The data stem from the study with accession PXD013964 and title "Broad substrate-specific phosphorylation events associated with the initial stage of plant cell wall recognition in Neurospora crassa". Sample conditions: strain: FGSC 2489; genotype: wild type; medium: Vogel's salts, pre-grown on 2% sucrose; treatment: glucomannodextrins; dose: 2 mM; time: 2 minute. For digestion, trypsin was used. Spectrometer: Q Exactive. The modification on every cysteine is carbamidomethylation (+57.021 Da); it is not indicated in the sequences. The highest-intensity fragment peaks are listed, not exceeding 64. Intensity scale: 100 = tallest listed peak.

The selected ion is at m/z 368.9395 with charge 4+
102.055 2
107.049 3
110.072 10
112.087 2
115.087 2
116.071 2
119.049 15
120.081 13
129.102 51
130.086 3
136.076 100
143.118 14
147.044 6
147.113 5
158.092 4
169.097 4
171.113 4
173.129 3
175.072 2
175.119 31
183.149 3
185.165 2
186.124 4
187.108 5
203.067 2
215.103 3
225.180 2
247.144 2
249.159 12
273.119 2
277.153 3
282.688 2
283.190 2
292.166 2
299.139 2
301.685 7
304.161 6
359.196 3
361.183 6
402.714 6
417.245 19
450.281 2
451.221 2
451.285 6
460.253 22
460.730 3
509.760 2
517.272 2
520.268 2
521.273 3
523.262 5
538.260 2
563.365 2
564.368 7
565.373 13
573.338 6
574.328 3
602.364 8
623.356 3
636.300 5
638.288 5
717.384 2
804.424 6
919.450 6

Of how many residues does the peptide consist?
Peptide length = 12 residues.

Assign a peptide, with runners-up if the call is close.
YYKVDSDGKIER, 0.99

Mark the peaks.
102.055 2 imm E
107.049 3 unknown
110.072 10 unknown
112.087 2 imm R-NH3
115.087 2 unknown
116.071 2 unknown
119.049 15 unknown
120.081 13 unknown
129.102 51 unknown
130.086 3 unknown
136.076 100 imm Y
143.118 14 unknown
147.044 6 unknown
147.113 5 unknown
158.092 4 y1-NH3
169.097 4 unknown
171.113 4 unknown
173.129 3 unknown
175.072 2 internal DS-CO
175.119 31 y1
183.149 3 unknown
185.165 2 unknown
186.124 4 internal GK
187.108 5 internal VD-CO
203.067 2 internal DS
215.103 3 internal VD
225.180 2 unknown
247.144 2 unknown
249.159 12 unknown
273.119 2 unknown
277.153 3 unknown
282.688 2 unknown
283.190 2 unknown
292.166 2 internal YK
299.139 2 a2
301.685 7 y5(2+)
304.161 6 y2
359.196 3 y6(2+)
361.183 6 unknown
402.714 6 y7(2+)
417.245 19 y3
450.281 2 unknown
451.221 2 y8-H2O(2+)
451.285 6 unknown
460.253 22 unknown
460.730 3 unknown
509.760 2 y9(2+)
517.272 2 unknown
520.268 2 unknown
521.273 3 unknown
523.262 5 unknown
538.260 2 unknown
563.365 2 unknown
564.368 7 unknown
565.373 13 unknown
573.338 6 unknown
574.328 3 unknown
602.364 8 y5
623.356 3 unknown
636.300 5 unknown
638.288 5 unknown
717.384 2 y6
804.424 6 y7
919.450 6 y8

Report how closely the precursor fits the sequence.
Calc. m/z 368.9400, error -1.2 ppm.

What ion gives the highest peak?
m/z 136.076: imm Y, the immonium ion of tyrosine.

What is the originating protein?
Ubiquitin-ribosomal protein eS31 fusion protein (ubi::crp-6, P14799), residues 105 to 116.

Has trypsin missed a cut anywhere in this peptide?
2: after K3 and K9.